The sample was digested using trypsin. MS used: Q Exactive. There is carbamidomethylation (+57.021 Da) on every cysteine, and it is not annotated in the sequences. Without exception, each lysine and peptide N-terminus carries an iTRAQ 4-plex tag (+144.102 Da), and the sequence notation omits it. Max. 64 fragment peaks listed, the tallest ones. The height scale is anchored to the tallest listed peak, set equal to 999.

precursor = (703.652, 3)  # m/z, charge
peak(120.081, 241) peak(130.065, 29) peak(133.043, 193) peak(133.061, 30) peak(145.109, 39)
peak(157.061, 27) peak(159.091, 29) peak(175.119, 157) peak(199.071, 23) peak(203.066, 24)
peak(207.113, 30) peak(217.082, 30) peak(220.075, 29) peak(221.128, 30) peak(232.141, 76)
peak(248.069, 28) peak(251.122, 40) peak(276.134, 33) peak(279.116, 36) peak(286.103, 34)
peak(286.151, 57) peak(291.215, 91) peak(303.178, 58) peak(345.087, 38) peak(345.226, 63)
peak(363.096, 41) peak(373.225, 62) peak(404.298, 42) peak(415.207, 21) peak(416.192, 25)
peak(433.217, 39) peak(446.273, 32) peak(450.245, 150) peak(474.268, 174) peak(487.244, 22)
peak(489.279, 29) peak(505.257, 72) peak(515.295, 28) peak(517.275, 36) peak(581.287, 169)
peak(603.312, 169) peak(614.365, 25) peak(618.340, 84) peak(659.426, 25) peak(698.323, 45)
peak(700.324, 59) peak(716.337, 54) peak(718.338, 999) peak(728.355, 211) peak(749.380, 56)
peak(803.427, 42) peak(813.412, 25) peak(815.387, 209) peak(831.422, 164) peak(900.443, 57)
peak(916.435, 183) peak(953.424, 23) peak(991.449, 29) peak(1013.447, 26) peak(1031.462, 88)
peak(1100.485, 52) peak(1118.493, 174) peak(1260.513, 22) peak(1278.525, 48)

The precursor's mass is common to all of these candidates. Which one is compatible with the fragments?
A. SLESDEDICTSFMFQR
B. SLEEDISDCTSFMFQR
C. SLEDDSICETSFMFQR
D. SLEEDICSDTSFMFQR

It is D, SLEEDICSDTSFMFQR. b and y ion matches: 10 for A, 14 for B, 10 for C and 17 for D.

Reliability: 0.99
Annotated peaks: 120.081 (F immonium), 133.043 (C(cam) immonium), 145.109 (whole tag), 175.119 (y1), 199.071 (int(DT-H2O)), 203.066 (int(SD)), 217.082 (int(DT)), 220.075 (int(CS-CO)), 232.141 (b1), 248.069 (int(CS)), 251.122 (int(FM-CO)), 276.134 (int(FQ)), 279.116 (int(FM)), 286.151 (y2-NH3), 303.178 (y2), 345.087 (int(CSD-H2O)), 345.226 (b2), 363.096 (int(CSD)), 433.217 (y3-NH3), 446.273 (a3), 450.245 (y3), 474.268 (b3), 581.287 (y4), 603.312 (b4), 700.324 (b5-H2O), 718.338 (b5), 728.355 (y5), 803.427 (a6), 813.412 (b6-H2O), 815.387 (y6), 831.422 (b6), 916.435 (y7), 991.449 (b7), 1013.447 (y8-H2O), 1031.462 (y8), 1100.485 (y9-H2O), 1118.493 (y9), 1260.513 (y10-H2O), 1278.525 (y10)